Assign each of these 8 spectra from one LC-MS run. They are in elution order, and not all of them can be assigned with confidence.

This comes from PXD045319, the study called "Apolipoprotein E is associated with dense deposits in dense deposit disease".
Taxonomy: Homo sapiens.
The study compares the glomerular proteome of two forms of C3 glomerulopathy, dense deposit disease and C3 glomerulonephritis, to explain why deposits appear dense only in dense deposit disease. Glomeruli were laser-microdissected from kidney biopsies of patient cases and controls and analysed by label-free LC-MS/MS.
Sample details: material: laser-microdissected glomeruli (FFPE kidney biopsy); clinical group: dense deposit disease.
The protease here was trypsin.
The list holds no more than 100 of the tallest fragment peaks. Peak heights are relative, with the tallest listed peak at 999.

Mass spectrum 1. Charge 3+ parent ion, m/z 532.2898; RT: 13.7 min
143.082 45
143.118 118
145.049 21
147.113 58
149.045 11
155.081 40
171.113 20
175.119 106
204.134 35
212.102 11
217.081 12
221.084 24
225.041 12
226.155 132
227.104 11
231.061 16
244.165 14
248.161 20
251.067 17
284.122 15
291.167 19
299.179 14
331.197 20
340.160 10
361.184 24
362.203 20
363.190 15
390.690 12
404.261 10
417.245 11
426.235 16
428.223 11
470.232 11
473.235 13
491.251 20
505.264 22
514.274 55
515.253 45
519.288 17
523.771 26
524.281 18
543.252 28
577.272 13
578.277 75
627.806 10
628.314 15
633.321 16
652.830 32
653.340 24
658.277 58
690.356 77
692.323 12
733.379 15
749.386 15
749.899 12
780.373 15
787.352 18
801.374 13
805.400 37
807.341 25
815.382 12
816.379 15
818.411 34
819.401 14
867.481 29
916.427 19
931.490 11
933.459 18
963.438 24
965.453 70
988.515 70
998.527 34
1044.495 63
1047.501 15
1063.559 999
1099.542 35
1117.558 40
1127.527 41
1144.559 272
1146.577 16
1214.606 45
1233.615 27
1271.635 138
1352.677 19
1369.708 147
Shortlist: {"PKPKPNQNLSEASGK": 0.99}
Ions assigned: y1 = 147.113, y2 = 204.134, b2 = 226.155, y3 = 291.167, internal-PNQ = 340.160, y4 = 362.203, internal-NQNL = 470.232, y5-H2O = 473.235, y5 = 491.251, y10-H2O(2+) = 515.253, y6 = 578.277, y12-NH3(2+) = 628.314, y8 = 805.400, y9 = 933.459, y10 = 1047.501, y11-NH3 = 1127.527, y11 = 1144.559, y13-NH3 = 1352.677, y13 = 1369.708

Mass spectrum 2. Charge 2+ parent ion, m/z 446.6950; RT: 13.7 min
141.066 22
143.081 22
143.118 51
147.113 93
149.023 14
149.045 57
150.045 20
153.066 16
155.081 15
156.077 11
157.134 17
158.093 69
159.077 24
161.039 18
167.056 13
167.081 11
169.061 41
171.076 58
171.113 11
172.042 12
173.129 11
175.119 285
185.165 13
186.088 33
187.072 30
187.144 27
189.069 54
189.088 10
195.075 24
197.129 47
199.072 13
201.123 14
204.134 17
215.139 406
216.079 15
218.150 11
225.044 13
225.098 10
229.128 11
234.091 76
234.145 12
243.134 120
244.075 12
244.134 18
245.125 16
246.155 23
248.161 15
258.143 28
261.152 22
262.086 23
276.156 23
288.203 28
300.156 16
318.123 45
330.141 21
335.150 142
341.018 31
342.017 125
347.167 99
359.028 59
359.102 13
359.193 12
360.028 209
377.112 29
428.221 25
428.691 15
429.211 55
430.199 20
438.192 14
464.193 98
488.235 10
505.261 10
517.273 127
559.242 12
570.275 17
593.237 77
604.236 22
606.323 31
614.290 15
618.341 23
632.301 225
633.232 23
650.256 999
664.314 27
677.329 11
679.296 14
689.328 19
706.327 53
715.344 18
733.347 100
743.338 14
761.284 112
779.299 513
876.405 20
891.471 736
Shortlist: {"LEGEEC(cam)R": 0.99}
Ions assigned: y1-NH3 = 158.093, internal-EG-CO = 159.077, internal-EG-H2O = 169.061, y1 = 175.119, internal-EG = 187.072, a2 = 215.139, b2 = 243.134, b3 = 300.156, y2-NH3 = 318.123, y2 = 335.150, y3 = 464.193, y4 = 593.237, y5-NH3 = 633.232, y5 = 650.256, y6-H2O = 761.284, y6 = 779.299

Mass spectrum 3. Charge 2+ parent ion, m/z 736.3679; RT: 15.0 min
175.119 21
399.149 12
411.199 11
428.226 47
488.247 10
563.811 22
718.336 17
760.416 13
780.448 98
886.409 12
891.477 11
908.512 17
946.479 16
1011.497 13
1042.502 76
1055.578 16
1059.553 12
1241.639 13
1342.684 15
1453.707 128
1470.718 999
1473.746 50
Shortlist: {"ETDAFQPHK(me)QTR": 0.35}
Ions assigned: y1 = 175.119, b4-H2O = 399.149, y9(2+) = 563.811, y6 = 780.448, y7-NH3 = 891.477, y7 = 908.512, y8 = 1055.578, y10 = 1241.639, y11 = 1342.684

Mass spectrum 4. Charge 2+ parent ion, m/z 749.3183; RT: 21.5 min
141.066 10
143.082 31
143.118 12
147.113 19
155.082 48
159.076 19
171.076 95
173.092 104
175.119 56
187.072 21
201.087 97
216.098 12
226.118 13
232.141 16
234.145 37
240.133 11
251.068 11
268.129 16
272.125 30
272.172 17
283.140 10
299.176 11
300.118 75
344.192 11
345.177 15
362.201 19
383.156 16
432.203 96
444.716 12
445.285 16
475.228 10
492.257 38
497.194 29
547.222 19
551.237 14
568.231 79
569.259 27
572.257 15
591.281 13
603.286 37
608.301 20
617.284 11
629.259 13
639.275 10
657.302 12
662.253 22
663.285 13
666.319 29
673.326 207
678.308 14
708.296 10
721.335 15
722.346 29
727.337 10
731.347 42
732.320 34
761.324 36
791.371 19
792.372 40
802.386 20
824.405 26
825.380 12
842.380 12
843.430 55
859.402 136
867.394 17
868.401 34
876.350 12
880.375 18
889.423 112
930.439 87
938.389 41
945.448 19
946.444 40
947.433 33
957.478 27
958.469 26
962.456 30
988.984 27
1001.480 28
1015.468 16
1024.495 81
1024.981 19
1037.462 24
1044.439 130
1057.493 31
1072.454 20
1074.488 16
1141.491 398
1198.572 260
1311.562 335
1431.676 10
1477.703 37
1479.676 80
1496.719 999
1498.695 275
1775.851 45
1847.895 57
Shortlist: {"GEP(ox)GPPADVDDC(cam)PR": 0.75}
Ions assigned: a2 = 159.076, y1 = 175.119, b2 = 187.072, internal-P(ox)GP = 268.129, a3 = 272.125, y2 = 272.172, b3 = 300.118, y3 = 432.203, y4 = 547.222, b6 = 551.237, y5 = 662.253, y6 = 761.324, y7 = 876.350, y9 = 1044.439, y10 = 1141.491, y12 = 1311.562

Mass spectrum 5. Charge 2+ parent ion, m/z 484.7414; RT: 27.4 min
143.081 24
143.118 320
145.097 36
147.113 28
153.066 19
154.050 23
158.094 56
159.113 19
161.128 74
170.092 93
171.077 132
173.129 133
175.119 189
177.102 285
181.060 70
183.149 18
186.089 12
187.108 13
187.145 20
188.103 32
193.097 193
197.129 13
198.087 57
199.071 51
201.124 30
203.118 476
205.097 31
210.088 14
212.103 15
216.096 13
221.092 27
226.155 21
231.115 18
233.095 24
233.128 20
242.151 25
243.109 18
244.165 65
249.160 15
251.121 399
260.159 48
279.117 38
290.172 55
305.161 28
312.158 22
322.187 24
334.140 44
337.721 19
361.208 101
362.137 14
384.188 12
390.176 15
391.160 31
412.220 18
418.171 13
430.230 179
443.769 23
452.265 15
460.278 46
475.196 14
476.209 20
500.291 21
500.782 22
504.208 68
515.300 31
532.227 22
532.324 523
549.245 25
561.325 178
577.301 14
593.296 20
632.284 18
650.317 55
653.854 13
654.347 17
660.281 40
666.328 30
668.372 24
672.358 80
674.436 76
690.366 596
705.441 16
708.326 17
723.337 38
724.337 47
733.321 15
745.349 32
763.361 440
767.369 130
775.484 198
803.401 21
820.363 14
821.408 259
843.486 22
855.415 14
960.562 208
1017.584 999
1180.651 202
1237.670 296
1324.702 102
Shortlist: {"FMETVAEK(me)": 0.85, "FMETVAE(me)K": 0.05}
Ions assigned for the leading candidate: y1-H2O = 143.118, y1 = 161.128, a2 = 251.121, b2 = 279.117, y2 = 290.172, y3 = 361.208, internal-MET = 362.137, y4 = 460.278, y5 = 561.325, y6-H2O = 672.358, y6 = 690.366, y7-H2O = 803.401, y7 = 821.408

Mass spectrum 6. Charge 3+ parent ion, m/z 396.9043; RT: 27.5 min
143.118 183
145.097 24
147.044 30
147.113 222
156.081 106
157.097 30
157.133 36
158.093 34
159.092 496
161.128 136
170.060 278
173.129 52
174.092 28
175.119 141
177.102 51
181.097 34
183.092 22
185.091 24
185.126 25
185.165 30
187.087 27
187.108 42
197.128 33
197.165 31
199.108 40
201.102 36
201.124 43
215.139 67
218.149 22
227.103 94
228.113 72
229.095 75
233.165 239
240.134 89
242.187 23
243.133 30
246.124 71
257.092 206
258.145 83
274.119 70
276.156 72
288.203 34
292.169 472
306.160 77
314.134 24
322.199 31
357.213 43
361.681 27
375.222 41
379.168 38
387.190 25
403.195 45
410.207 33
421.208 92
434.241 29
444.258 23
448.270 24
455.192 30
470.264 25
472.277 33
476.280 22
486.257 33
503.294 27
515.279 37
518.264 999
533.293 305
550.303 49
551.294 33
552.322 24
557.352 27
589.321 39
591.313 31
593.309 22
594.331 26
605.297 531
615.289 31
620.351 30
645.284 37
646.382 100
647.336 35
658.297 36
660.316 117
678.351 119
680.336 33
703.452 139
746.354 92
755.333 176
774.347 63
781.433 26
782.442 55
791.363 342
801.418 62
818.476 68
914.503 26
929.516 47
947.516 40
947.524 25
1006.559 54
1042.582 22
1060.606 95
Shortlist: {"KLEDGPK(me)FLK": 0.25, "KLEDGPKFLK(me)": 0.10}
Ions assigned for the leading candidate: y1 = 147.113, b2 = 242.187, b4 = 486.257, y6 = 703.452, b7 = 782.442, y7 = 818.476, b8 = 929.516, y8 = 947.516, b9 = 1042.582, y9 = 1060.606

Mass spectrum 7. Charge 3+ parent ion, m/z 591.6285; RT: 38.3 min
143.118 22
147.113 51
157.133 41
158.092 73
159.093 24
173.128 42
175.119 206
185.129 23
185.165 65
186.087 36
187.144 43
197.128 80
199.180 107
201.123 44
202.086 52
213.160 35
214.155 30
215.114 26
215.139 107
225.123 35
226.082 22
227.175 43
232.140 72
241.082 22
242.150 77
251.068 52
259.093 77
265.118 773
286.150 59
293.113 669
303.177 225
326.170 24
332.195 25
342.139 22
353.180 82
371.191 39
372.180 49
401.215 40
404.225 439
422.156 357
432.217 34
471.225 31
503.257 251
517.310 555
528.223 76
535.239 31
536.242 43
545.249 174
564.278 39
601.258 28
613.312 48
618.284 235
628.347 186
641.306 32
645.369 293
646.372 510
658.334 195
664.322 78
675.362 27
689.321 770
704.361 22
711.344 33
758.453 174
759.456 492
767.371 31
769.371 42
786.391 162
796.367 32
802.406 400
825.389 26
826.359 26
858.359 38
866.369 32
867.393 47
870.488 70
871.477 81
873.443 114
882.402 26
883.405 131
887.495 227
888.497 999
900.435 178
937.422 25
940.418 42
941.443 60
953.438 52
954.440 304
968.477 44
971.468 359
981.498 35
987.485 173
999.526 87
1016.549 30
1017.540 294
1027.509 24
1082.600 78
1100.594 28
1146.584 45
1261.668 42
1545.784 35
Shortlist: {"KQCANLQNAIADAEQR": 0.99}
Ions assigned: y1-NH3 = 158.092, y1 = 175.119, y2-NH3 = 286.150, y2 = 303.177, internal-AIAD = 371.191, y3 = 432.217, y4 = 503.257, b5-NH3 = 528.223, b5 = 545.249, y5-NH3 = 601.258, y5 = 618.284, b6-NH3 = 641.306, b6 = 658.334, y6 = 689.321, b7-NH3 = 769.371, b7 = 786.391, y7 = 802.406, y8 = 873.443, b8-NH3 = 883.405, b8 = 900.435, b9-NH3 = 954.440, b9 = 971.468, y9 = 987.485

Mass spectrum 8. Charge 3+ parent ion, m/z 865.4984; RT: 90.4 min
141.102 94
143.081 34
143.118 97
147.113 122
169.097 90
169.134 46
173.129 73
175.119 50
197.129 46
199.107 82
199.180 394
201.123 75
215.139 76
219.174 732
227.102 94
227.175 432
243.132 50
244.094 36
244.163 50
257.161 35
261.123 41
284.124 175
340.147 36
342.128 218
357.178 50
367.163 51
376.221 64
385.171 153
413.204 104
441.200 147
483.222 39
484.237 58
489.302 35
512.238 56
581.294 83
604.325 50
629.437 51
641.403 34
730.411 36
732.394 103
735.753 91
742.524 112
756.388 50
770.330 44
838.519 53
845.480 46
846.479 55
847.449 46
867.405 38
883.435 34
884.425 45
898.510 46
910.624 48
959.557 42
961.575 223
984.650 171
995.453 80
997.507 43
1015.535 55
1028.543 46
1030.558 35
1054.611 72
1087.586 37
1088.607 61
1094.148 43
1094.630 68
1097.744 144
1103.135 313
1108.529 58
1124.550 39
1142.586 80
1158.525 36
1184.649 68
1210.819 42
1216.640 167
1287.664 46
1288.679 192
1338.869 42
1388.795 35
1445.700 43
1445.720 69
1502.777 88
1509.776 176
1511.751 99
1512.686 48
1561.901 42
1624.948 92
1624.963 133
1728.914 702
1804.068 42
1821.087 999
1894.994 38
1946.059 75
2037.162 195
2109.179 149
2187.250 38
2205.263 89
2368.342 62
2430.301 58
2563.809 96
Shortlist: {"LLYPADTPVGNDQLLEILNK(me)LIK": 0.80}
Ions assigned: y1 = 147.113, a2 = 199.180, b2 = 227.175, internal-PAD = 284.124, internal-DQL = 357.178, internal-PADT = 385.171, internal-DTPV = 413.204, internal-PVGND = 483.222, internal-PADTPV = 581.294, y5 = 629.437, y6 = 742.524, b7-H2O = 756.388, y17(2+) = 961.575, y8 = 984.650, y19(2+) = 1054.611, y20-NH3(2+) = 1094.630, y9 = 1097.744, y20(2+) = 1103.135, b11-NH3 = 1124.550, y21(2+) = 1184.649, y10 = 1210.819, y11 = 1338.869, y14 = 1624.963, y16-NH3 = 1804.068, y16 = 1821.087, y18 = 2037.162, y20-H2O = 2187.250, y20 = 2205.263, y21 = 2368.342